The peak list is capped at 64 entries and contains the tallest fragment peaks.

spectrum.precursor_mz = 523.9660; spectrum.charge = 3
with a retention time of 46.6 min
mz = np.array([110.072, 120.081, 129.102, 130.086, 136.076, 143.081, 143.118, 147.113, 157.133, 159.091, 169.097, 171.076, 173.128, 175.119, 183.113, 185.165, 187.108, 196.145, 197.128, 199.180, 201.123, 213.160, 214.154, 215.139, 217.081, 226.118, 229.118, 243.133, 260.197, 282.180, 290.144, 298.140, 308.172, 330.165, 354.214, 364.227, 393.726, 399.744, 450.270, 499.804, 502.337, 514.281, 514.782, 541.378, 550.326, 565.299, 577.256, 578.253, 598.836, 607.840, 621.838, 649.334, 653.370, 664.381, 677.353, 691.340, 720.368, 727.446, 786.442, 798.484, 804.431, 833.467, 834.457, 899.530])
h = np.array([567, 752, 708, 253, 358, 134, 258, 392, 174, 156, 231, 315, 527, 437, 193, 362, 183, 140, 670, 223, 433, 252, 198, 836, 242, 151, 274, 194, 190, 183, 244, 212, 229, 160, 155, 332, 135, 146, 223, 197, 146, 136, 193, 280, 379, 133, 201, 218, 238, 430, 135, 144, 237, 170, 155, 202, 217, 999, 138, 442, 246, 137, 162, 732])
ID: ELLDTVTAPQKNLK
Chance of being right: 99%
Mods: none
Elemental formula: C69H120N18O23
Bonds covered: 11 of 13
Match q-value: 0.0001
Species: Homo sapiens
Neutral mass: 1568.876 Da
Order taken from the database: E1-L2, P9-Q10
Assigned peaks: 147.11 is y1 | 260.20 is y2 | 502.34 is y4 | 727.45 is y6 | 364.23 is y6++ | 798.48 is y7 | 399.74 is y7++ | 899.53 is y8 | 450.27 is y8++ | 499.80 is y9++ | 550.33 is y10++ | 607.84 is y11++ | 664.38 is y12++ | 243.13 is b2 | 598.84 is b11++ | 129.10 is y1-H2O | 130.09 is y1-NH3 | 215.14 is a2 | 330.17 is internal LDT | 354.21 is internal PQK

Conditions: The material is from Homo sapiens. Conditions of this sample: material: healthy skin; clinical group: healthy volunteer. Protein cleavage by trypsin. The instrument was Q Exactive, and the fragmentation method was HCD.